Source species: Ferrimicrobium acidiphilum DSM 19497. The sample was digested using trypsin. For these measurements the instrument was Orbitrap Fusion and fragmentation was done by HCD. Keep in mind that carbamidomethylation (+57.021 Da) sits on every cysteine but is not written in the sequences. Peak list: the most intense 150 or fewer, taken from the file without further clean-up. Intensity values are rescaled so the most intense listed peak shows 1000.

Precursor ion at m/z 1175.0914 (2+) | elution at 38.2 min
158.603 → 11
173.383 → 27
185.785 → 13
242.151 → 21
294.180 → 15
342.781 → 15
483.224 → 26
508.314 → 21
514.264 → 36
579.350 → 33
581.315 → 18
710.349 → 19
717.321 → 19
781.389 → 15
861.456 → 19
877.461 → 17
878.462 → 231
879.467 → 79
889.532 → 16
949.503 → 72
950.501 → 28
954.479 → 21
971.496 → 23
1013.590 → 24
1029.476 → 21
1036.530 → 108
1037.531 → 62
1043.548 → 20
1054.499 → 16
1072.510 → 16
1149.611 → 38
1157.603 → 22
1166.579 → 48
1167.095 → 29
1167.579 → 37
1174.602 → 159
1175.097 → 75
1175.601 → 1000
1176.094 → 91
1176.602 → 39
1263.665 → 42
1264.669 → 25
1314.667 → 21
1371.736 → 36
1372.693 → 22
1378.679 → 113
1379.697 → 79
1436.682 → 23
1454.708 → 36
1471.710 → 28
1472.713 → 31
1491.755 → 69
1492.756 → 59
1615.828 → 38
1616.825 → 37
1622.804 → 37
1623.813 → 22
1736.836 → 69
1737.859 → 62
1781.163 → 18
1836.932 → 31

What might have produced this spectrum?
LQSGQVNMIDNLSAPSDATLFK (0.99)

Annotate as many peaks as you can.
294.180 (y2 +FK), 508.314 (y4 +TL), 579.350 (y5 +A), 878.462 (y8 +PSD), 949.503 (y9 +A), 1036.530 (y10 +S), 1149.611 (y11 +L), 1263.665 (y12 +N), 1378.679 (y13 +D), 1491.755 (y14 +I), 1622.804 (y15 +M), 1736.836 (y16 +N), 1054.499 (y20^2), 242.151 (b2 +LQ), 514.264 (b5 +SGQ), 971.496 (b9), 1471.710 (b14), 710.349 (b7-NH3), 954.479 (b9-NH3), 1454.708 (b14-NH3), 1166.579 (precursor-NH3^2), 1175.097 (precursor^2), 879.467 (y8 13C), 950.501 (y9 13C), 1037.531 (y10 13C), 1264.669 (y12 13C), 1472.713 (b14 13C), 1492.756 (y14 13C), 1623.813 (y15 13C)

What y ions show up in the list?
y2, y4, y5, y8, y9, y10, y11, y12, y13, y14, y15, y16 and y20.

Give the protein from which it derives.
Heme-binding protein A (hbpA, A0A0D8FTQ9), residues 245 to 266.

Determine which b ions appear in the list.
b2, b5, b9 and b14.